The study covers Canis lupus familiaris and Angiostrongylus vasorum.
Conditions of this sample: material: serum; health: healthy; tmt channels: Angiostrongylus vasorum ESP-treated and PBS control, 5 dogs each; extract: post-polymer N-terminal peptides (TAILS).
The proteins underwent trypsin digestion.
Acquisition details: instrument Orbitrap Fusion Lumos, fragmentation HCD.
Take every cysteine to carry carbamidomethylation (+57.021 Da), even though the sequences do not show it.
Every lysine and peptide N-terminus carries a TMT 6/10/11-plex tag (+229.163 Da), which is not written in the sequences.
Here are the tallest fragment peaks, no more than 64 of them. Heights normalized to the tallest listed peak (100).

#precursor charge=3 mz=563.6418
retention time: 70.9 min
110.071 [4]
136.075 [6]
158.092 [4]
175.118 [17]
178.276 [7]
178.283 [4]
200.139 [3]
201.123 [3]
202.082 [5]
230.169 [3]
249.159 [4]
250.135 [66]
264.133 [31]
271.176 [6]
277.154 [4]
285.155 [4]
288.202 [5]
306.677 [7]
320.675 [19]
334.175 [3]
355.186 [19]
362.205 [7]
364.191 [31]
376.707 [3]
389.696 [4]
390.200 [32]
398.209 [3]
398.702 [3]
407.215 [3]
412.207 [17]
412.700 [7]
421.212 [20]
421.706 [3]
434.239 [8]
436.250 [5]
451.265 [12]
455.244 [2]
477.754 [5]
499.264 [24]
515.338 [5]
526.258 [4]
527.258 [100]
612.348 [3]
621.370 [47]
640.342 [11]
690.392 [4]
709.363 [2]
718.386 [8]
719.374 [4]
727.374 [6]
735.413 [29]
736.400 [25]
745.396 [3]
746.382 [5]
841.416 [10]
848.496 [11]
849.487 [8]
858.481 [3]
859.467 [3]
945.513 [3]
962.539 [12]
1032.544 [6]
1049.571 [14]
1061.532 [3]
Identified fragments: 110.071 is imm. H; 136.075 is imm. Y; 158.092 is y1-NH3; 175.118 is y1; 201.123 is LS internal; 202.082 is SN internal; 230.169 is tag ion; 249.159 is LY-CO internal; 264.133 is b2²⁺; 271.176 is y2-NH3; 277.154 is LY internal; 285.155 is LNG internal; 288.202 is y2; 320.675 is b3²⁺; 334.175 is GLY internal; 355.186 is b4-H2O²⁺; 362.205 is a1; 364.191 is b4²⁺; 390.200 is b1; 412.207 is b5-H2O²⁺; 412.700 is b5-NH3²⁺; 421.212 is b5²⁺; 434.239 is y3-NH3; 451.265 is y3; 477.754 is b6²⁺; 499.264 is a2; 526.258 is b7-NH3²⁺; 527.258 is b2; 612.348 is a3; 621.370 is y5; 640.342 is b3; 709.363 is b4-H2O; 718.386 is y6-NH3; 727.374 is b4; 735.413 is y6; 841.416 is b5; 848.496 is y7; 945.513 is y8-NH3; 962.539 is y8; 1032.544 is y9-NH3; 1049.571 is y9
ID: CHLSNLNGLYLR
ID confidence: 99%
Modifications: only the fixed ones | Chemical formula: C71[13C]4H122N21[15N]O20S | Mass error: +0.3 ppm | Bond coverage: 10 of 11 | Protein: Ficolin 2 (FCN2, A0A8C0PRX5) | Protein positions: 279-290 | Precursor neutral mass: 1687.904 Da | Order taken from the database: G8-L9